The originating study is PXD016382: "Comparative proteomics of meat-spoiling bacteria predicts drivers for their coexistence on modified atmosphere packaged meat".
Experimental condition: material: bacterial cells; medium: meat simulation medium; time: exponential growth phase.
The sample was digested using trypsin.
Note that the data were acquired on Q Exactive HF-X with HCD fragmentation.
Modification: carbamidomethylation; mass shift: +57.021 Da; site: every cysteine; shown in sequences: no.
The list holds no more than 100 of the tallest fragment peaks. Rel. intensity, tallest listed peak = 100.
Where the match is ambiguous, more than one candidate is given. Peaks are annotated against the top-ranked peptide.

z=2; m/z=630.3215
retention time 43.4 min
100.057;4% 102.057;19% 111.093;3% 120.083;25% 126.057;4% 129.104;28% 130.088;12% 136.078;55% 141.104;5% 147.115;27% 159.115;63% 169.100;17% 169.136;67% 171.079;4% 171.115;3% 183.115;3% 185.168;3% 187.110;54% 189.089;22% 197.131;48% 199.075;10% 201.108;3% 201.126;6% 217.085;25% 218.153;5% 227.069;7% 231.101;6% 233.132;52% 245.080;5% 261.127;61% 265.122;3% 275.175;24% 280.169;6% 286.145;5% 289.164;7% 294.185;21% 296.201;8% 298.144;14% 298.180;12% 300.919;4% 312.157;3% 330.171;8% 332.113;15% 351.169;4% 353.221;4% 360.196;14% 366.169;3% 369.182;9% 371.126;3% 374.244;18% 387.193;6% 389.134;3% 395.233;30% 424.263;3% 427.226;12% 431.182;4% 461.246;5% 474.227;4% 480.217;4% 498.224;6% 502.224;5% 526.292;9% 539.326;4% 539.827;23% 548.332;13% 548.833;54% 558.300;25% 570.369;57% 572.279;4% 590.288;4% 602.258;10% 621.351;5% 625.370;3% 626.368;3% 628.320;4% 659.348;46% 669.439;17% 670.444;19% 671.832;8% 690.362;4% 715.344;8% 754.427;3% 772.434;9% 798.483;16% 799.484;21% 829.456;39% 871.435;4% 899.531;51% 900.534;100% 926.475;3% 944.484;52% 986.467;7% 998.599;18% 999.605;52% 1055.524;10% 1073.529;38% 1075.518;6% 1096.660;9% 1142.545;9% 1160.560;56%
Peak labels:
102.057: imm(E)
120.083: imm(F)
129.104: y1-18
130.088: y1-17
136.078: imm(Y)
147.115: y1
159.115: a2
169.100: b2-18
187.110: b2
286.145: int(DGL)
294.185: y2
298.144: b3-18
332.113: int(SED)
366.169: int(TYT)
387.193: int(DGLT)
389.134: int(SEDG)
395.233: y3
431.182: b4
558.300: y4
659.348: y5
754.427: y6-18
772.434: y6
829.456: y7
926.475: y8-18
944.484: y8
1055.524: y9-18
1073.529: y9
1142.545: y10-18
1160.560: y10
Top hit: VSEDGLTYTFK - firm, 99%
Modified residues: none; Elemental formula: C57H86N12O20; Share of listed intensity explained: 40%; Bond coverage: 10 of 10; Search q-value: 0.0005; Observed mass: 1258.628 Da; Stretches of unproven order: none
Probably co-isolated: YPVTEVPVVGAK/2 at m/z 629.87, with y2 218.153, b2 261.127, y3 275.175, b3 360.196, y4 374.244, b4 461.246, y6 570.369, b5 590.288, y7 669.439, y8 798.483, y9 899.531, y10 998.599